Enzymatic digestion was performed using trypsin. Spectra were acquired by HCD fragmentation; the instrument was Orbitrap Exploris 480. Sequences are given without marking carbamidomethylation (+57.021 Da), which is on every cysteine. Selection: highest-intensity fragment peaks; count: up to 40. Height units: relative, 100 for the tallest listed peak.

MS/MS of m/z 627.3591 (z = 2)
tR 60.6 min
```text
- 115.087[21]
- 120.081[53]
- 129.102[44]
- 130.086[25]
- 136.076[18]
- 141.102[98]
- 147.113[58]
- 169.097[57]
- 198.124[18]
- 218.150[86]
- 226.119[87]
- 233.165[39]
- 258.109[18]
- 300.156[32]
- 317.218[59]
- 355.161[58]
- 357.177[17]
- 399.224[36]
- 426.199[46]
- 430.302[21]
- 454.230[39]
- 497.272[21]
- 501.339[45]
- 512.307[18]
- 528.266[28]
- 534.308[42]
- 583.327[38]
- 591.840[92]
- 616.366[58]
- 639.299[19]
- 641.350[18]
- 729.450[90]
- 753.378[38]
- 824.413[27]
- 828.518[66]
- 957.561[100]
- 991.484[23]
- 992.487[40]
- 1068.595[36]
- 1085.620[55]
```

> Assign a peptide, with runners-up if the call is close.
{"APQEVIDAIVAK": 0.99}

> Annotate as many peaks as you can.
y_1-18: 129.102
y_1-17: 130.086
a_2: 141.102
y_1: 147.113
b_2: 169.097
int(PQ-28): 198.124
y_2: 218.150
int(PQ): 226.119
int(QE): 258.109
int(IDA): 300.156
y_3: 317.218
int(PQE): 355.161
int(QEV): 357.177
int(VIDA): 399.224
b_4: 426.199
y_4: 430.302
int(PQEV): 454.230
y_5: 501.339
y_10-18^2+: 534.308
y_11-17^2+: 583.327
y_11^2+: 591.840
y_6: 616.366
y_7: 729.450
b_7: 753.378
b_8: 824.413
y_8: 828.518
y_9: 957.561
y_10-17: 1068.595
y_10: 1085.620

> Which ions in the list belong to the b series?
b2, b4, b7 and b8.

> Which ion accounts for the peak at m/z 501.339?
The annotation at m/z 501.339 is y_5, which stands for the last 5 residues (AIVAK), charge 1+.

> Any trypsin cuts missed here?
There are none.

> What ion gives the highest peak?
m/z 957.561 corresponds to y_9, i.e. the last 9 residues (EVIDAIVAK), charge 1+.